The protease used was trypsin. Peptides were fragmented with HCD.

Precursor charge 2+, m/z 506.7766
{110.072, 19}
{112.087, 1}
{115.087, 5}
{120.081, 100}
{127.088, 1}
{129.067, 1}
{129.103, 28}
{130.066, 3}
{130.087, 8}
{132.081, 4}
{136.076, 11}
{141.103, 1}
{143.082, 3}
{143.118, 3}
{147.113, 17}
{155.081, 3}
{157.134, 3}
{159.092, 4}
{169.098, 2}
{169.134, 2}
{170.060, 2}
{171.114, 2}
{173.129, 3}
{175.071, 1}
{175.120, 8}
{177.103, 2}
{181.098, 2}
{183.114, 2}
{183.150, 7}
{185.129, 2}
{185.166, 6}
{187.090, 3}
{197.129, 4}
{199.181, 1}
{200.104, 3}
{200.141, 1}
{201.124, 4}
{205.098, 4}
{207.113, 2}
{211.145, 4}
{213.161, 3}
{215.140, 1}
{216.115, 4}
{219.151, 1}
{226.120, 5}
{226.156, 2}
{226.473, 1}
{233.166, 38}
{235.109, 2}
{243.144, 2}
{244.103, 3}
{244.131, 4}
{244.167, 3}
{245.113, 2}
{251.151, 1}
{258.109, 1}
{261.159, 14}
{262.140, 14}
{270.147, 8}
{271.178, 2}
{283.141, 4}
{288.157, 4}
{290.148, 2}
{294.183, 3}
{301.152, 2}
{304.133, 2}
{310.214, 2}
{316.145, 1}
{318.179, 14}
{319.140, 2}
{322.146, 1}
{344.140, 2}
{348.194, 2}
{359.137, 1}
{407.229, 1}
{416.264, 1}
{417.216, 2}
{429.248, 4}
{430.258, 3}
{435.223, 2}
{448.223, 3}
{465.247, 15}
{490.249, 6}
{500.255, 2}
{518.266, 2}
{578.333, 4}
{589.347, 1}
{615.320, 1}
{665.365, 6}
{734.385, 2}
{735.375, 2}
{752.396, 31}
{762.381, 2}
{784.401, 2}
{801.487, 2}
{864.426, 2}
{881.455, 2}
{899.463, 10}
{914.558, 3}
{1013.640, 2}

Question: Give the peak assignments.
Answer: 120.081 imm F, 129.103 y1-H2O, 130.087 y1-NH3, 147.113 y1, 173.129 internal SL-CO, 175.071 internal SS, 177.103 internal FG-CO, 183.114 internal SL-H2O, 201.124 internal SL, 205.098 internal FG, 207.113 internal FS-CO, 233.166 a2, 235.109 internal FS, 243.144 b2-H2O, 244.131 y2-NH3, 261.159 b2, 270.147 internal SSL-H2O, 288.157 internal SSL, 301.152 y3-NH3, 318.179 y3, 319.140 internal FGN, 348.194 b3, 407.229 a4, 417.216 b4-H2O, 435.223 b4, 448.223 y4-NH3, 465.247 y4, 578.333 y5, 665.365 y6, 734.385 b7-H2O, 735.375 y7-NH3, 752.396 b7, 881.455 y8-H2O, 899.463 y8

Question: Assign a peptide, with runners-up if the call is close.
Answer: LFSSLFGNK, very high, 99%

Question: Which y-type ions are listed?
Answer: y1, y3, y4, y5, y6 and y8.

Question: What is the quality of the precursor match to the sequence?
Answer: The theoretical m/z is 506.7767, which gives an error of -0.3 ppm.

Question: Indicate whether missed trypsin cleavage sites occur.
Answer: Zero missed sites.

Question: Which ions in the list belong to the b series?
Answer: b2, b3, b4 and b7.